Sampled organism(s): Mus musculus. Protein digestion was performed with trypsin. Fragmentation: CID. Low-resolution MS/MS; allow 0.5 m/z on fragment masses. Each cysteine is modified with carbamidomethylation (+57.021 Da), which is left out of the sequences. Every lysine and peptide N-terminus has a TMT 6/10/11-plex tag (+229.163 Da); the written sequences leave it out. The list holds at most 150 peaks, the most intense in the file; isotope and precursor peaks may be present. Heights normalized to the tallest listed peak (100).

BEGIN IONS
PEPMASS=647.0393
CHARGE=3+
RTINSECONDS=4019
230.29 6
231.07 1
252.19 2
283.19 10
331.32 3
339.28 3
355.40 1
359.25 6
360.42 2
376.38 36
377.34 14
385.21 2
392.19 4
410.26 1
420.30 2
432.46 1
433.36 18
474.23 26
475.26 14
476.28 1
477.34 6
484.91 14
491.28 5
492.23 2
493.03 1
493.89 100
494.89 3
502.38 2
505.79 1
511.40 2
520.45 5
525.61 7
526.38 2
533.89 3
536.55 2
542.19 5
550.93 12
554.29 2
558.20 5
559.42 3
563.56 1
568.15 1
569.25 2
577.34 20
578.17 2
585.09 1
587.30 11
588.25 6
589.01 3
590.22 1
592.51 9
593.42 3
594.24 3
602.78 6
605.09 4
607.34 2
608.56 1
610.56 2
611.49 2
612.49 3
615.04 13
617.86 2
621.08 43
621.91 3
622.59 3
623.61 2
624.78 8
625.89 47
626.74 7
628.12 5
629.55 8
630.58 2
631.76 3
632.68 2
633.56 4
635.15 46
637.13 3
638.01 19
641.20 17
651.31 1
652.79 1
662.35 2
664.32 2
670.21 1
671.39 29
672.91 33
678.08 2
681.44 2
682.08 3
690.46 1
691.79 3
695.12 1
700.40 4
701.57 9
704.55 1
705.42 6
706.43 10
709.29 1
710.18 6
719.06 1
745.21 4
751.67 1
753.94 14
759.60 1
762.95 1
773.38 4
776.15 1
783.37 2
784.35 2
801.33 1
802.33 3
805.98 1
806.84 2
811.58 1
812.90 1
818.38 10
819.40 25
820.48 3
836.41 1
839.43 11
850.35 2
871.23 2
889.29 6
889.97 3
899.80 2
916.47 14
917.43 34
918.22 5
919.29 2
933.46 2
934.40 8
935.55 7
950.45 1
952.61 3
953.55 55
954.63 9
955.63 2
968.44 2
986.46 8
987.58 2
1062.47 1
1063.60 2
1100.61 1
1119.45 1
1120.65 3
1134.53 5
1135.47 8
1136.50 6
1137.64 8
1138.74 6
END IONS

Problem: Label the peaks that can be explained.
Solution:
- y(1), 376.38
- y(2), 433.36
- y(3), 520.45
- y(4), 577.34
- y(9), 986.46
- y(9)^2, 493.89
- y(10)^2, 550.93
- y(12)^2, 635.15
- b(4), 558.20
- b(5), 671.39
- b(7), 839.43
- b(8), 953.55
- b(15)^2, 753.94
- y(9)-H2O^2, 484.91
- y(12)-H2O^2, 625.89
- b(13)-H2O^2, 672.91
- b(14)-H2O^2, 701.57
- precursor-H2O^3, 641.20
- y(4) M+1, 578.17
- b(8) M+1, 954.63
- y(9) M+1, 987.58

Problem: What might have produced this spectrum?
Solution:
* GATVLPANPPGSAGSGK - 99%

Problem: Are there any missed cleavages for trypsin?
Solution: Missed cleavages: none.

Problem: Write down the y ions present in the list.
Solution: y1, y2, y3, y4, y9, y10 and y12.

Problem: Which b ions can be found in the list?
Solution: b4, b5, b7, b8 and b15.